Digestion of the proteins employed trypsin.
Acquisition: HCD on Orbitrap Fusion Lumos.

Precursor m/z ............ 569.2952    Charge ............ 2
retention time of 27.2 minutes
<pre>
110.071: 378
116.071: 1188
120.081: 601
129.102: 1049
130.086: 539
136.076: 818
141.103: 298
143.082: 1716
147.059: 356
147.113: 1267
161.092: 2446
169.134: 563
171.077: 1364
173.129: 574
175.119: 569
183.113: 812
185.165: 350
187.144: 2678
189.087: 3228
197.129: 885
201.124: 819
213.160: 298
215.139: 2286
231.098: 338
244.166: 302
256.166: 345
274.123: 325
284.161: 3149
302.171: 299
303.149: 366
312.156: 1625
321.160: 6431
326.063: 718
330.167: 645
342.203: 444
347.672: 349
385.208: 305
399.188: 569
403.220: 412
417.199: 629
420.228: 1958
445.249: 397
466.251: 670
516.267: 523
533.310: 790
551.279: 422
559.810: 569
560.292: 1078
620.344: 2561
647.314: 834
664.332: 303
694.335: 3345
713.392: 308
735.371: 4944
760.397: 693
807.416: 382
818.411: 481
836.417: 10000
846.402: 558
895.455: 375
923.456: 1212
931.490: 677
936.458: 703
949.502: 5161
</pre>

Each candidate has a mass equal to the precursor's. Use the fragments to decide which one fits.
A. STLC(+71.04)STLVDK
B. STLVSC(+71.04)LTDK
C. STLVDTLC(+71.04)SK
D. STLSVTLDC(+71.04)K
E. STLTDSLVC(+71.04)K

The answer is STLTDSLVC(+71.04)K, option E. b and y ions matched to peaks: 5 for A, 5 for B, 6 for C, 6 for D and 11 for E.

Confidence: 0.90
Fragment annotation:
129.102: y1-H2O
130.086: y1-NH3
147.113: y1
161.092: a2
171.077: b2-H2O
173.129: int. SL-CO
183.113: int. SL-H2O
185.165: int. LV-CO
187.144: int. TL-CO
189.087: b2
197.129: int. TL-H2O
201.124: int. SL
213.160: int. LV
215.139: int. TL
274.123: int. VC(+71.04)
284.161: b3-H2O
302.171: b3
303.149: y2-H2O
312.156: int. LTD-H2O
321.160: y2
330.167: int. LTD
385.208: b4-H2O
403.220: b4
417.199: int. LTDS
420.228: y3
466.251: y8-H2O 2+
533.310: y4
560.292: prec-H2O 2+
620.344: y5
735.371: y6
818.411: y7-H2O
836.417: y7
931.490: y8-H2O
949.502: y8